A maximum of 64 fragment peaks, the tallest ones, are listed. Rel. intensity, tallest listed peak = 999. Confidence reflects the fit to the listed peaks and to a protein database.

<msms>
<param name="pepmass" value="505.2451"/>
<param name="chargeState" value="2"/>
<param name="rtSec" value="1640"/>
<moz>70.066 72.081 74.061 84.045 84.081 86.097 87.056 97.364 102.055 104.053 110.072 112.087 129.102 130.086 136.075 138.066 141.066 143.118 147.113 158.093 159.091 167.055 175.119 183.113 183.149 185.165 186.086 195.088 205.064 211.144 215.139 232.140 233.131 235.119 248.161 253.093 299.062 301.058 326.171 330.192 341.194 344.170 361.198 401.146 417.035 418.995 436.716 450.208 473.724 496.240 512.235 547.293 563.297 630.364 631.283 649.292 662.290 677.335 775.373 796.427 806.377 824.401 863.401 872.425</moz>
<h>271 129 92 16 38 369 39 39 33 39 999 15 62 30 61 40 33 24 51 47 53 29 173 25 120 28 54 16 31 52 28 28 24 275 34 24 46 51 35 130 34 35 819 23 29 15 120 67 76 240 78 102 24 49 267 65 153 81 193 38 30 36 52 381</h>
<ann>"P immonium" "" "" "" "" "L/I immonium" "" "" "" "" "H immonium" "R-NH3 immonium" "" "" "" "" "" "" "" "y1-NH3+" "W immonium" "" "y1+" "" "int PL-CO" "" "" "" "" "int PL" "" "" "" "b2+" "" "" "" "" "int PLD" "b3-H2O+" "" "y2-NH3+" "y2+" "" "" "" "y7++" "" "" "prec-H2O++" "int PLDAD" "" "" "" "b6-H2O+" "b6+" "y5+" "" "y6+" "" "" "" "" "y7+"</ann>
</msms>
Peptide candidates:
1. HPLDADWR 99%
Elemental formula: C45H64N14O13
Error: -2.1 ppm
Matched intensity: 73%
Bond coverage: 5 of 7
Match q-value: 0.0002
Source protein: Leucine--tRNA ligase (leuS, A1B5Q5)
Position in protein: 310-317
Organism: Paracoccus denitrificans
Precursor neutral mass: 1008.476 Da
Residues whose order the peaks leave open: D4-D6

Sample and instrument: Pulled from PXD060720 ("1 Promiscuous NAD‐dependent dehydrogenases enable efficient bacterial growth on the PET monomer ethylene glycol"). Material from Paracoccus denitrificans SD1 was analysed. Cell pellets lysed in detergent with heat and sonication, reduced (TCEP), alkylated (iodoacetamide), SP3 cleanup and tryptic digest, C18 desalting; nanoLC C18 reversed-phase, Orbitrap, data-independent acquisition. Sample details: material: cells. The digestion used trypsin. The peptide ions were fragmented by HCD; the mass spectrometer was Orbitrap Exploris 480.